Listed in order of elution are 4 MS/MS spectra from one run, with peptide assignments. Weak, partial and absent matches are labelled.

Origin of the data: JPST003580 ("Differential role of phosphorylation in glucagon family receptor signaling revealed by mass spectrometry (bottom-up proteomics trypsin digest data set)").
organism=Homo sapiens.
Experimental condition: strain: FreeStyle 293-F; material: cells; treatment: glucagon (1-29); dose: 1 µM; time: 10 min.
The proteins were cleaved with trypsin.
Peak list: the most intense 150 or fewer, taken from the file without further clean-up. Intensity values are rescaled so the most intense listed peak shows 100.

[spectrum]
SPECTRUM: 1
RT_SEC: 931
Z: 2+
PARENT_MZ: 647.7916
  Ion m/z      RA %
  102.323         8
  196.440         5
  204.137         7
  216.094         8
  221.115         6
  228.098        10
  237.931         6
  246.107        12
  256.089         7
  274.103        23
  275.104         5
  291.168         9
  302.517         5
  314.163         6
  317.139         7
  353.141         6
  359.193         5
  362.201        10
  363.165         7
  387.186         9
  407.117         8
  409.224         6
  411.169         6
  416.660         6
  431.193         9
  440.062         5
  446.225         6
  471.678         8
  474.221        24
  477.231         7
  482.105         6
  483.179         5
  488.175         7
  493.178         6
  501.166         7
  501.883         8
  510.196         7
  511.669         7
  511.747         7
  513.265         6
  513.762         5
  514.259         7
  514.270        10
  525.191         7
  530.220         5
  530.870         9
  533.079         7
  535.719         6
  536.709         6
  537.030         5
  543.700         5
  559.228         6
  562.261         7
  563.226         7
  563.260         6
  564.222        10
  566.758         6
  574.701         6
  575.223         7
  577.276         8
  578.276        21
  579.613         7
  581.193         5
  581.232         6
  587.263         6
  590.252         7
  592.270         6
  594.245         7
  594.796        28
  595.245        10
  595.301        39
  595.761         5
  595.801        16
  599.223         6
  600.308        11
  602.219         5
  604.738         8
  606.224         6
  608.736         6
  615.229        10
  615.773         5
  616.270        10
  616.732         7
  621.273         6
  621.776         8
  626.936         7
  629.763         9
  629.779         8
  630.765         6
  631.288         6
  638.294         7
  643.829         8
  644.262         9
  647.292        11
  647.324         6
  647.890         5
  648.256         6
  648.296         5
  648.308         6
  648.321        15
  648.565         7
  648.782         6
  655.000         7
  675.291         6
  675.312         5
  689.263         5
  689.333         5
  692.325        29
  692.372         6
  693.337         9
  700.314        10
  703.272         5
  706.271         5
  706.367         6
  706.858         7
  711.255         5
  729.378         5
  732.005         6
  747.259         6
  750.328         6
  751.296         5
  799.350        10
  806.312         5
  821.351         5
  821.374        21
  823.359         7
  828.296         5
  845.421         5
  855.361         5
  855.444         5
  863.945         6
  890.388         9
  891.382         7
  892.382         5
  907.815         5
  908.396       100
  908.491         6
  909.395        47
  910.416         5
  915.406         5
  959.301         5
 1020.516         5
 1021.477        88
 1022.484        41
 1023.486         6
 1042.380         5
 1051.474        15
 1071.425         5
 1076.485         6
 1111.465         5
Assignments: 204.14 (y2), 246.11 (a2), 256.09 (b2-H2O), 274.10 (b2), 275.10 (b2 13C), 291.17 (y3), 359.19 (a3), 362.20 (y4), 387.19 (b3), 446.23 (a4), 474.22 (b4), 477.23 (y5), 566.76 (y11-H2O^2), 578.28 (y6), 675.29 (y7-NH3), 692.33 (y7), 821.37 (y8), 890.39 (y9-H2O), 908.40 (y9), 909.40 (y9 13C), 1021.48 (y10), 1022.48 (y10 13C), 1023.49 (y10 13C2)
Best match: [+57.0215]-SEISENTDASGK
Estimated probability: 0.65
Lower-ranked matches: SE[+57.0215]ISENTDASGK (0.05); anything else (0.30)

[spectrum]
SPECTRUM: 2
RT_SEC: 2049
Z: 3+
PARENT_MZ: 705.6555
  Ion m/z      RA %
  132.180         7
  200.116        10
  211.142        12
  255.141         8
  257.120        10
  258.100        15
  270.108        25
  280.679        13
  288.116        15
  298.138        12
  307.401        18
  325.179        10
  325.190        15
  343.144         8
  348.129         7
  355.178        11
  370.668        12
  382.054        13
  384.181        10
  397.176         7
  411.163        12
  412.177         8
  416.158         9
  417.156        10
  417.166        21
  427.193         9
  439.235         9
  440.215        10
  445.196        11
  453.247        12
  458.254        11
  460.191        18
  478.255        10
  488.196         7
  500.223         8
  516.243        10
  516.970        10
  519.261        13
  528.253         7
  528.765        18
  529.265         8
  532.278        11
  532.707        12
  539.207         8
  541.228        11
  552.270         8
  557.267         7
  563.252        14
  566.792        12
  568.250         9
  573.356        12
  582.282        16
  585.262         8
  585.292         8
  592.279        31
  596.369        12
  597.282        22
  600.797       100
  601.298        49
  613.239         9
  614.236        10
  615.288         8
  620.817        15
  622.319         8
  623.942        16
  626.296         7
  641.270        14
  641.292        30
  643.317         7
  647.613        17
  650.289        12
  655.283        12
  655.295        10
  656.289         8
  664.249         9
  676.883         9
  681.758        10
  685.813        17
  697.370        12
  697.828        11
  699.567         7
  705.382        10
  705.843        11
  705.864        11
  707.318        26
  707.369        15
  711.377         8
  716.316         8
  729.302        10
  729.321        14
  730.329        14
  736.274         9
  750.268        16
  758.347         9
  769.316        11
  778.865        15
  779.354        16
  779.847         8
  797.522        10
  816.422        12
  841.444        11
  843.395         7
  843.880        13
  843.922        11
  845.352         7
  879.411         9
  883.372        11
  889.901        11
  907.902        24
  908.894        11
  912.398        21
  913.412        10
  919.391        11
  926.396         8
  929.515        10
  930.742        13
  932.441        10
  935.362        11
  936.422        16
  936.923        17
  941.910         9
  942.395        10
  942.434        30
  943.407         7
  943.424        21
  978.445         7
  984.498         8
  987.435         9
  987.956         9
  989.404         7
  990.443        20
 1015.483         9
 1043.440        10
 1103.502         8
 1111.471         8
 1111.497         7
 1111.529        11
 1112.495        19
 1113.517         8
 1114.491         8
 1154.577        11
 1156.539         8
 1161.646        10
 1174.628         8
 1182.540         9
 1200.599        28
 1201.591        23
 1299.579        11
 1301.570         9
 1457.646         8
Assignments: 370.67 (y5-NH3^2), 412.18 (b5-H2O), 519.26 (y9-H2O^2), 528.25 (y9^2), 541.23 (b6-H2O), 641.29 (y11-H2O^2), 650.29 (y11^2), 685.81 (y12^2), 729.32 (y13^2), 778.87 (y14^2), 843.40 (y15^2), 907.90 (y16^2), 936.42 (y17^2), 936.92 (y17^2 13C), 942.43 (y8), 978.45 (y18-NH3^2), 1299.58 (y11), 1457.65 (y13)
Best match: AATGEEVSAEDLGGADLH[+57.0215]C[+57.0215]R
Estimated probability: 0.30
Lower-ranked matches: AATGEEVSAEDLGGAD[+57.0215]LHC[+57.0215]R (0.05); anything else (0.65)

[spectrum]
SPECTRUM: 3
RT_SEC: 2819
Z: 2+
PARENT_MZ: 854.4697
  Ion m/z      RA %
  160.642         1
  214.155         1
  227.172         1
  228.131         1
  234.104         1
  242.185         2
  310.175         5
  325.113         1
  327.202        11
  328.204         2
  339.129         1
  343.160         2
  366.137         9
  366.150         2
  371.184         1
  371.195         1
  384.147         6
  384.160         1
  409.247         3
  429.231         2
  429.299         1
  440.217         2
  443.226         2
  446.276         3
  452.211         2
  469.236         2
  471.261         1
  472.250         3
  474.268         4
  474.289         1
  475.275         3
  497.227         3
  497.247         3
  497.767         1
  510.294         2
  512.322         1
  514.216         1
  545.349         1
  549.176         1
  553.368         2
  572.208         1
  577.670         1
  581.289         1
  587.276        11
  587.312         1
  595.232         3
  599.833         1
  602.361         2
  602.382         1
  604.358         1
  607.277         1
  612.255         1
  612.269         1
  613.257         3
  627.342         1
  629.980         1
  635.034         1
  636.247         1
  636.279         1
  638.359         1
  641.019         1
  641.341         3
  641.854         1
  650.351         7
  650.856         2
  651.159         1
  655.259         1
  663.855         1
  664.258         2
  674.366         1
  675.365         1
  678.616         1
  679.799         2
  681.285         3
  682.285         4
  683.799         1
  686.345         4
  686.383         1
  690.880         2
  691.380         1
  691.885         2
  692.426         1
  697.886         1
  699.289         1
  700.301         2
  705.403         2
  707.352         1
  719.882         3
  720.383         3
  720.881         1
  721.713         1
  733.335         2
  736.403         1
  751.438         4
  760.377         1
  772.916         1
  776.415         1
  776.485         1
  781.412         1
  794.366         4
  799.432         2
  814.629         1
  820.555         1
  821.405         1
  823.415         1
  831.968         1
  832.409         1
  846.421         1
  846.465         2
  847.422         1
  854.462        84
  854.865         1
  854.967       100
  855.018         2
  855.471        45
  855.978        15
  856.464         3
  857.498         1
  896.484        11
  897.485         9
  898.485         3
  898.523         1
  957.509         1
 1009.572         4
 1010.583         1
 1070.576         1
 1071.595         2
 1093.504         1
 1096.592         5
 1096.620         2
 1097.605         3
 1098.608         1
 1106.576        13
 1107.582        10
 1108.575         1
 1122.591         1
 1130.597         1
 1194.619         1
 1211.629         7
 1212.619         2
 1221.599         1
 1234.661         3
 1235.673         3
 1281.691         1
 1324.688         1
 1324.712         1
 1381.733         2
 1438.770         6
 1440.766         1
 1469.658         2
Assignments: 242.19 (a2), 310.18 (y2), 327.20 (b3), 328.20 (b3 13C), 371.20 (internal EIQ), 409.25 (y3), 446.28 (a4), 474.27 (b4), 510.29 (y4), 599.83 (b10^2), 602.36 (b5), 638.36 (y5), 641.34 (b11-H2O^2), 650.35 (b11^2), 650.86 (b11^2 13C), 690.88 (b12-H2O^2), 691.38 (b12-H2O^2 13C), 719.88 (y12^2), 720.38 (y12^2 13C), 720.88 (y12^2 13C2), 751.44 (y6), 772.92 (b13-NH3^2), 776.42 (y13^2), 781.41 (b13^2), 957.51 (b8), 1070.58 (b9), 1106.58 (y9), 1107.58 (y9 13C), 1234.66 (y10), 1235.67 (y10 13C), 1281.69 (b11-H2O), 1381.73 (y11), 1438.77 (y12)
Best match: [+57.0215]-VIGFKPEEIQTVYK
Estimated probability: 0.70
Lower-ranked matches: anything else (0.30)

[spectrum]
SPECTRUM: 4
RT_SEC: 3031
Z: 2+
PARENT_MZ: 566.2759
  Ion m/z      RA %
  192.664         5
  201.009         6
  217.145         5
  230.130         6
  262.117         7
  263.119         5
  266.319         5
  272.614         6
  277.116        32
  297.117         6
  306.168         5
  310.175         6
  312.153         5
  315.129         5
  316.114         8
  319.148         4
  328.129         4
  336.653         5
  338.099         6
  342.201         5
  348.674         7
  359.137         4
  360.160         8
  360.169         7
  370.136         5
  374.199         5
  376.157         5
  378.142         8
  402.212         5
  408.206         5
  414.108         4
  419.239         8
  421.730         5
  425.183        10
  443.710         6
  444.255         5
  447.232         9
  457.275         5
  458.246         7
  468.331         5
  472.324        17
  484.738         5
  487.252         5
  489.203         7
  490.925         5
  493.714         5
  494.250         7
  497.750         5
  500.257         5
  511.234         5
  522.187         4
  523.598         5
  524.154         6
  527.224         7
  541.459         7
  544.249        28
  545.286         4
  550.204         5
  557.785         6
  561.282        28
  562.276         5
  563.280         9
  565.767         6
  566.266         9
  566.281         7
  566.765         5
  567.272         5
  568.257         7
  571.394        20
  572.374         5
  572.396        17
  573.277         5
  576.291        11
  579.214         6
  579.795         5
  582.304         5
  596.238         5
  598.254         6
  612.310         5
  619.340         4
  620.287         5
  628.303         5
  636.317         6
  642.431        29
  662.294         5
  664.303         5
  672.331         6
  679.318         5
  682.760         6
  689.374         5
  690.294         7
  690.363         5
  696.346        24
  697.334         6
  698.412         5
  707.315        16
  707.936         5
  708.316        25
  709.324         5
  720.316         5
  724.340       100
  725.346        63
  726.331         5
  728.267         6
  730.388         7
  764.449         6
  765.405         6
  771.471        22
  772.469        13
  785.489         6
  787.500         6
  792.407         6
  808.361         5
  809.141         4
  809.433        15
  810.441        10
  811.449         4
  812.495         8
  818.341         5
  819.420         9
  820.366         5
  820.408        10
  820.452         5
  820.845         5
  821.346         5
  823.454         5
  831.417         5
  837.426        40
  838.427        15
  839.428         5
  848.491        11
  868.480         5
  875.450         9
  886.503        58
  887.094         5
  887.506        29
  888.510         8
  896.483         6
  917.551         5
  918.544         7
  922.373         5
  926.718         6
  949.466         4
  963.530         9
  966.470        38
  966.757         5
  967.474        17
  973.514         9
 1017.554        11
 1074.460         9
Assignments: 277.12 (y2-H2O), 408.21 (y3), 419.24 (a4), 425.18 (internal FNY), 447.23 (b4), 544.25 (b5-NH3), 561.28 (b5), 566.28 (p^2), 696.35 (a6), 707.32 (b6-NH3), 724.34 (b6), 725.35 (b6 13C), 809.43 (a7), 810.44 (a7 13C), 811.45 (a7 13C2), 819.42 (b7-H2O), 820.41 (b7-NH3), 837.43 (b7), 838.43 (b7 13C), 839.43 (b7 13C2), 966.47 (b8), 967.47 (b8 13C)
Best match: KGNFNYIEF
Estimated probability: 0.98
Lower-ranked matches: none in contention